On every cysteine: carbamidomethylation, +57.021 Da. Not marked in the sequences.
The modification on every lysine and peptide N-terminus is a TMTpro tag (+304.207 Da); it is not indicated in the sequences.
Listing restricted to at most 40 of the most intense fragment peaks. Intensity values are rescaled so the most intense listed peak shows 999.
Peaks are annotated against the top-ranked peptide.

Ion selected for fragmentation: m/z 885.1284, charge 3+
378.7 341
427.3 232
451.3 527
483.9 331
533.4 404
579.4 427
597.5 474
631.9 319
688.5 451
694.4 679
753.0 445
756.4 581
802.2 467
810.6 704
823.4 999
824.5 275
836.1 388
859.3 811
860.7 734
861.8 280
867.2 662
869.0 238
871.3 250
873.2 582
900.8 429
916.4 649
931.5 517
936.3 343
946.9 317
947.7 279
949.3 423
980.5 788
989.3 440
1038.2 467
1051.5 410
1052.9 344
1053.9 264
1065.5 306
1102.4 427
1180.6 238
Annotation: 451.3: y1 | 579.4: y2 | 694.4: y3 | 823.4: y4 | 1051.5: y6 | 1180.6: y7 | 949.3: y13^2 | 756.4: b4 | 378.7: b4^2 | 427.3: b5^2 | 483.9: b6^2 | 1065.5: b7 | 533.4: b7^2 | 597.5: b8^2 | 802.2: b11^2 | 859.3: b12^2 | 916.4: b13^2 | 980.5: b14^2 | 1038.2: b15^2 | 1102.4: b16^2 | 631.9: b9-H3PO4^2 | 688.5: b10-H3PO4^2 | 753.0: b11-H3PO4^2 | 810.6: b12-H3PO4^2 | 867.2: b13-H3PO4^2 | 931.5: b14-H3PO4^2 | 989.3: b15-H3PO4^2 | 900.8: y12^2 or y13-H3PO4^2 | 824.5: y4 M+1
Putative peptide: SLHNPIVQS(+79.97)LEDLEDQK
Conf.: almost certain, 99%
Error: -0.9 ppm
Explained intensity: 78%
From protein: Kazrin (Kazn, Q69ZS8)
Position in protein: 363-379
Measured neutral mass: 2652.363 Da
Stretches of unproven order: S1-N4, S9-L10

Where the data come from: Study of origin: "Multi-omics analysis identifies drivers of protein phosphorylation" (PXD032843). The sample was taken from Mus musculus. The protease here was trypsin. For these spectra the fragmentation method was CID. Fragments were measured at unit resolution, so match them within 0.5 m/z.